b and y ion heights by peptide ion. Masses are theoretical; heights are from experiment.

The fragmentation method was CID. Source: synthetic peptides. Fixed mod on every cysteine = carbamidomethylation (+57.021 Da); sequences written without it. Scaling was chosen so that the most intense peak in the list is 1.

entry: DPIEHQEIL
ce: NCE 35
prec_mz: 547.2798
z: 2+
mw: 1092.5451
mzs: [245.186, 326.171, 425.190, 441.240, 455.214, 481.733, 489.766, 502.287, 592.273, 639.346, 720.331, 768.389, 849.374, 881.473, 962.458]
intensities: [0.06, 0.02, 0.13, 0.03, 0.02, 1.00, 0.02, 0.02, 0.02, 0.01, 0.02, 0.09, 0.25, 0.02, 0.29]
assignment: ["y2+", "b3+", "b7++", "y7++", "b4+", "b8++", "y8++", "y4+", "b5+", "y5+", "b6+", "y6+", "b7+", "y7+", "b8+"]

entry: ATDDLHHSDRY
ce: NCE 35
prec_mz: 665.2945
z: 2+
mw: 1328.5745
mzs: [338.182, 339.154, 403.146, 407.683, 453.209, 464.225, 496.707, 516.230, 521.739, 540.241, 574.758, 579.252, 629.776, 653.289, 677.300, 790.348, 814.359, 877.380, 927.443, 992.407, 1042.470, 1157.497]
intensities: [0.36, 0.07, 0.10, 0.17, 0.11, 0.21, 0.03, 0.06, 0.32, 0.59, 0.36, 0.29, 0.16, 0.45, 1.00, 0.26, 0.54, 0.05, 0.16, 0.20, 0.02, 0.04]
assignment: ["y2+", "y5++", "b4+", "y6++", "y3+", "y7++", "b9++", "b5+", "y8++", "y4+", "b10++", "y9++", "y10++", "b6+", "y5+", "b7+", "y6+", "b8+", "y7+", "b9+", "y8+", "y9+"]

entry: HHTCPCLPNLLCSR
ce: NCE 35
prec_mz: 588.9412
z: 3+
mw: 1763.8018
mzs: [211.594, 262.151, 268.605, 275.125, 317.132, 376.173, 381.700, 397.147, 422.182, 430.226, 453.689, 486.768, 502.215, 535.266, 536.203, 559.237, 566.784, 615.779, 648.350, 672.321, 695.325, 745.849, 752.336, 762.393, 793.287, 795.852, 859.445, 906.371, 972.530]
intensities: [0.02, 0.04, 0.02, 0.07, 0.02, 0.01, 0.01, 0.36, 0.19, 0.95, 0.99, 0.09, 0.09, 0.22, 0.16, 0.09, 0.07, 0.31, 0.10, 0.23, 0.03, 0.04, 0.10, 0.05, 0.09, 0.02, 1.00, 0.42, 0.05]
assignment: ["y3++", "y2+", "b4++", "b2+", "b5++", "b3+", "y6++", "b6++", "y3+", "y7++", "b7++", "y8++", "b8++", "y4+", "b4+", "b9++", "y9++", "b10++", "y5+", "b11++", "y11++", "y12++", "b12++", "y6+", "b6+", "b13++", "y7+", "b7+", "y8+"]

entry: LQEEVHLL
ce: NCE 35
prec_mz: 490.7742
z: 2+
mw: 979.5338
mzs: [242.150, 245.186, 368.685, 371.193, 382.245, 425.227, 434.232, 481.313, 500.235, 599.304, 610.356, 736.362, 739.398, 849.446, 867.457]
intensities: [0.38, 0.03, 0.08, 0.07, 0.11, 0.35, 0.12, 0.11, 0.02, 0.03, 0.13, 0.08, 1.00, 0.03, 0.03]
assignment: ["b2+", "y2+", "b6++", "b3+", "y3+", "b7++", "y7++", "y4+", "b4+", "b5+", "y5+", "b6+", "y6+", "b7+", "y7+"]

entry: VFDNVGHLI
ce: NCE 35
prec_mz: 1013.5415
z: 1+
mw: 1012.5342
mzs: [382.245, 439.266, 538.335, 575.282, 652.378, 767.405, 769.363, 882.447, 914.473]
intensities: [0.05, 0.08, 0.04, 0.02, 0.09, 0.07, 0.47, 1.00, 0.02]
assignment: ["y3+", "y4+", "y5+", "b5+", "y6+", "y7+", "b7+", "b8+", "y8+"]

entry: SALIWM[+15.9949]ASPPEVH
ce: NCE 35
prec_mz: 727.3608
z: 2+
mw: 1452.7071
mzs: [255.145, 272.160, 384.188, 385.245, 442.203, 481.241, 571.324, 578.293, 591.784, 648.326, 665.325, 683.845, 718.359, 736.362, 789.396, 876.428, 883.398, 973.481, 1069.477, 1070.534, 1182.561, 1199.577, 1298.645]
intensities: [0.02, 0.05, 0.03, 0.07, 0.02, 0.08, 0.31, 1.00, 0.07, 0.12, 0.28, 0.23, 0.43, 0.09, 0.14, 0.52, 0.73, 0.04, 0.29, 0.18, 0.02, 0.03, 0.09]
assignment: ["y2+", "b3+", "y3+", "b4+", "y8++", "y4+", "b5+", "y5+", "y10++", "y11++", "y6+", "y12++", "b6+", "y7+", "b7+", "b8+", "y8+", "b9+", "y9+", "b10+", "y10+", "b11+", "b12+"]

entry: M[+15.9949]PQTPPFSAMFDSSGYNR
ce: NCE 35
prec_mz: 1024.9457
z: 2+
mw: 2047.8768
mzs: [373.154, 452.225, 474.202, 509.247, 571.254, 574.245, 596.279, 668.307, 683.311, 739.822, 788.348, 798.338, 815.376, 838.872, 902.408, 945.406, 951.428, 973.445, 1076.447, 1104.485, 1147.484, 1234.516, 1251.554, 1366.581, 1381.584, 1453.613, 1478.637, 1575.690, 1676.737, 1760.729, 1804.796, 1874.772, 1901.849]
intensities: [0.03, 0.01, 0.12, 0.03, 0.02, 0.02, 0.05, 0.01, 0.22, 0.02, 0.55, 0.13, 0.06, 0.09, 0.11, 0.19, 0.08, 0.07, 0.26, 0.02, 0.11, 0.16, 0.05, 0.11, 0.02, 0.02, 0.08, 1.00, 0.22, 0.02, 0.02, 0.03, 0.01]
assignment: ["b3+", "y3+", "b4+", "y4+", "b5+", "y10++", "y5+", "b6+", "y6+", "y13++", "y14++", "y7+", "b7+", "y15++", "b8+", "y8+", "y17++", "b9+", "y9+", "b10+", "y10+", "y11+", "b11+", "b12+", "y12+", "b13+", "y13+", "y14+", "y15+", "b16+", "y16+", "b17+", "y17+"]